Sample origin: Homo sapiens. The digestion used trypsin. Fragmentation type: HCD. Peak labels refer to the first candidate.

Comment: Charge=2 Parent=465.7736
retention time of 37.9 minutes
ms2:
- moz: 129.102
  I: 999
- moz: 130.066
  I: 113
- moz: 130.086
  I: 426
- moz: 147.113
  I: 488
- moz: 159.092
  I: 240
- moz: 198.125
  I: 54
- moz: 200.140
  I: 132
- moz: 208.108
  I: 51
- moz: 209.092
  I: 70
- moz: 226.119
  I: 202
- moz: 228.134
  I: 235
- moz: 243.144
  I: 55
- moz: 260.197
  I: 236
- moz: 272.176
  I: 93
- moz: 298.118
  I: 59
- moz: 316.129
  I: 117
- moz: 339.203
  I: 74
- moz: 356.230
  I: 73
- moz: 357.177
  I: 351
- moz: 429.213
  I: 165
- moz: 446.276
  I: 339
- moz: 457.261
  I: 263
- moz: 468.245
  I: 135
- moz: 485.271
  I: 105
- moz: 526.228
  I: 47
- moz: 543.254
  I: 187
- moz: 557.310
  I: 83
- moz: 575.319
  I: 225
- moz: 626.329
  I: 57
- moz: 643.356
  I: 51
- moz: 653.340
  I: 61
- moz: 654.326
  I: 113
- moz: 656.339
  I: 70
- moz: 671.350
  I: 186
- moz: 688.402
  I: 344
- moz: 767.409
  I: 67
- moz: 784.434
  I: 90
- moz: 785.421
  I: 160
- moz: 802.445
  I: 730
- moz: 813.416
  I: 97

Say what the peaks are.
- 147.113: y1
- 260.197: y2
- 446.276: y3
- 575.319: y4
- 688.402: y5
- 802.445: y6
- 243.144: b2
- 356.230: b3
- 485.271: b4
- 671.350: b5
- 784.434: b6
- 129.102: y1-H2O
- 130.086: y1-NH3
- 557.310: y4-H2O
- 785.421: y6-NH3
- 226.119: b2-NH3
- 339.203: b3-NH3
- 468.245: b4-NH3
- 653.340: b5-H2O
- 654.326: b5-NH3
- 767.409: b6-NH3
- 643.356: a5
- 457.261: prec-NH3²⁺
- 200.140: internal-NI-CO
- 228.134: internal-NI
- 298.118: internal-EW-H2O
- 316.129: internal-EW
- 357.177: internal-NIE
- 429.213: internal-IEW
- 543.254: internal-NIEW
- 159.092: Imm-W

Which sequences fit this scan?
#1 KNIEWLK 0.99

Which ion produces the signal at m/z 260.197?
The identity of the m/z 260.197 peak is y2: the last 2 residues (LK), charge 1+.

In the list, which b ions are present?
b2, b3, b4, b5 and b6.